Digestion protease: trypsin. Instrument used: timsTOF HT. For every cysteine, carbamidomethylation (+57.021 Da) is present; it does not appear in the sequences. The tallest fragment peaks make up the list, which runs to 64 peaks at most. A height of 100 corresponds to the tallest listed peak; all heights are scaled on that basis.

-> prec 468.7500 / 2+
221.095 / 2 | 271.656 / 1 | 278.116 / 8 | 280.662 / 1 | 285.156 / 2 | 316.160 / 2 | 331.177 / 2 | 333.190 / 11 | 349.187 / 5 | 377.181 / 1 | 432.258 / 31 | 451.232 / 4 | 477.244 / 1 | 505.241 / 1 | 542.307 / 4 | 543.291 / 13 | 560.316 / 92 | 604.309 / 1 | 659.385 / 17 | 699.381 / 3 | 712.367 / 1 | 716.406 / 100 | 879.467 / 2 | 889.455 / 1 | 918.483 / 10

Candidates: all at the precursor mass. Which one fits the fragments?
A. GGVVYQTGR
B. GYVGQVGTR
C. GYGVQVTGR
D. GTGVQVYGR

C - GYGVQVTGR.

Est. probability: 0.99
Assigned peaks: {"333.190": "y3", "432.258": "y4", "560.316": "y5", "280.662": "y5++", "659.385": "y6", "716.406": "y7", "879.467": "y8", "221.095": "b2", "278.116": "b3", "377.181": "b4", "505.241": "b5", "604.309": "b6", "316.160": "y3-NH3", "542.307": "y5-H2O", "543.291": "y5-NH3", "271.656": "y5-H2O++", "699.381": "y7-NH3", "349.187": "a4", "477.244": "a5", "285.156": "internal GVQ"}